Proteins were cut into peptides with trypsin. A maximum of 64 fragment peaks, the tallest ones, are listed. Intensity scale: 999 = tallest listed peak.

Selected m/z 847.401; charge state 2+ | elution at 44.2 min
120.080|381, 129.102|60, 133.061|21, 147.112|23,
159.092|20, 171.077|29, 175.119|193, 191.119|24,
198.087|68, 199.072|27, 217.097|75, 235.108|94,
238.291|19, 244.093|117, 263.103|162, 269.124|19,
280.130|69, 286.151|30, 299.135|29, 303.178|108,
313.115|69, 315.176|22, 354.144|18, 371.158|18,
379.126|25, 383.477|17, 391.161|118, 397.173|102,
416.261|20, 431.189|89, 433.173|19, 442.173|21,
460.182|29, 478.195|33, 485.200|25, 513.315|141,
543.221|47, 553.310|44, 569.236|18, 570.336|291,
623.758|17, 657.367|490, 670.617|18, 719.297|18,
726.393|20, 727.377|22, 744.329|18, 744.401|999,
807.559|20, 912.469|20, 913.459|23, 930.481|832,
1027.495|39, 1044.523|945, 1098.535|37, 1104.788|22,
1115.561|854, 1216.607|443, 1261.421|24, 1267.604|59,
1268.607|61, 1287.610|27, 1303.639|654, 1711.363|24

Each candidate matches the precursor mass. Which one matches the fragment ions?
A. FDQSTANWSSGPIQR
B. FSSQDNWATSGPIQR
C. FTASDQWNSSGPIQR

A. Matched b and y ion counts: 15 for A, 7 for B and 9 for C.

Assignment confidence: firm, 99%
Peak assignments: 120.080 imm. F, 159.092 imm. W, 175.119 y1, 235.108 a2, 244.093 int. DQ, 263.103 b2, 286.151 y2-NH3, 303.178 y2, 391.161 b3, 416.261 y3, 460.182 b4-H2O, 478.195 b4, 513.315 y4, 553.310 y5-NH3, 570.336 y5, 657.367 y6, 726.393 y7-H2O, 727.377 y7-NH3, 744.401 y7, 912.469 y8-H2O, 913.459 y8-NH3, 930.481 y8, 1027.495 y9-NH3, 1044.523 y9, 1098.535 y10-NH3, 1115.561 y10, 1216.607 y11, 1303.639 y12